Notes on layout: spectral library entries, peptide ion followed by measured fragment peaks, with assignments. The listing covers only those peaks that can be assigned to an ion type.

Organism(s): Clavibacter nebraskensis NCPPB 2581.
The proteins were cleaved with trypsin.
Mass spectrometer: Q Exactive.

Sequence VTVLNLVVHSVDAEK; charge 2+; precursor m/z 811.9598
mass: 173.127, I: 11, label: a_2
mass: 201.122, I: 21, label: b_2
mass: 213.157, I: 13, label: int. VL
mass: 228.134, I: 11, label: int. LN
mass: 282.180, I: 122, label: b_3-H2O
mass: 327.202, I: 34, label: int. VLN
mass: 347.191, I: 35, label: y_3
mass: 648.314, I: 86, label: y_6
mass: 785.375, I: 701, label: y_7
mass: 884.439, I: 673, label: y_8
mass: 983.510, I: 999, label: y_9
mass: 1096.593, I: 939, label: y_10
mass: 1210.639, I: 858, label: y_11
ID confidence: almost certain

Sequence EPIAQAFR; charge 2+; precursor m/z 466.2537
mass: 70.066, I: 14, label: Imm-P
mass: 86.097, I: 102, label: Imm-L/I
mass: 175.119, I: 57, label: y_1
mass: 185.129, I: 18, label: int. IA
mass: 199.108, I: 18, label: a_2
mass: 209.092, I: 103, label: b_2-H2O
mass: 322.184, I: 71, label: y_2
mass: 376.196, I: 11, label: y_3-NH3
mass: 393.223, I: 361, label: y_3
mass: 401.730, I: 13, label: y_7(2+)
mass: 504.258, I: 143, label: y_4-NH3
mass: 521.281, I: 579, label: y_4
mass: 575.293, I: 135, label: y_5-NH3
mass: 592.318, I: 999, label: y_5
mass: 705.403, I: 408, label: y_6
ID confidence: almost certain

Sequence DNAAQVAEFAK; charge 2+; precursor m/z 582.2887
mass: 88.040, I: 19, label: a_1
mass: 129.102, I: 14, label: y_1-H2O
mass: 147.113, I: 30, label: y_1
mass: 200.102, I: 22, label: int. AQ
mass: 202.082, I: 44, label: a_2
mass: 212.067, I: 60, label: b_2-H2O
mass: 213.051, I: 47, label: b_2-NH3
mass: 218.150, I: 62, label: y_2
mass: 230.077, I: 460, label: b_2
mass: 271.141, I: 29, label: int. AAQ
mass: 273.121, I: 17, label: a_3
mass: 283.104, I: 58, label: b_3-H2O
mass: 284.087, I: 35, label: b_3-NH3
mass: 301.114, I: 339, label: b_3
mass: 348.156, I: 37, label: int. AEF
mass: 355.124, I: 84, label: b_4-NH3
mass: 365.218, I: 223, label: y_3
mass: 370.206, I: 17, label: int. AAQV
mass: 372.151, I: 76, label: b_4
mass: 428.213, I: 35, label: int. QVAE
mass: 494.263, I: 142, label: y_4
mass: 565.298, I: 535, label: y_5
mass: 664.366, I: 918, label: y_6
mass: 775.400, I: 789, label: y_7-NH3
mass: 792.419, I: 762, label: y_7
mass: 863.459, I: 999, label: y_8
mass: 934.490, I: 593, label: y_9
ID confidence: almost certain

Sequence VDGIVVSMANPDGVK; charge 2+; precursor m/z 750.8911
mass: 187.108, I: 10, label: a_2
mass: 215.103, I: 17, label: b_2
mass: 270.182, I: 11, label: int. GIV
mass: 272.124, I: 117, label: b_3
mass: 286.140, I: 45, label: int. DGI
mass: 303.203, I: 24, label: y_3
mass: 357.213, I: 83, label: a_4
mass: 369.178, I: 16, label: int. PDGV
mass: 385.207, I: 153, label: b_4
mass: 456.283, I: 13, label: a_5
mass: 484.279, I: 44, label: b_5
mass: 515.283, I: 212, label: y_5
mass: 629.326, I: 26, label: y_6
mass: 700.357, I: 103, label: y_7
mass: 831.396, I: 185, label: y_8
mass: 918.434, I: 771, label: y_9
mass: 1017.504, I: 999, label: y_10
mass: 1116.567, I: 963, label: y_11
ID confidence: almost certain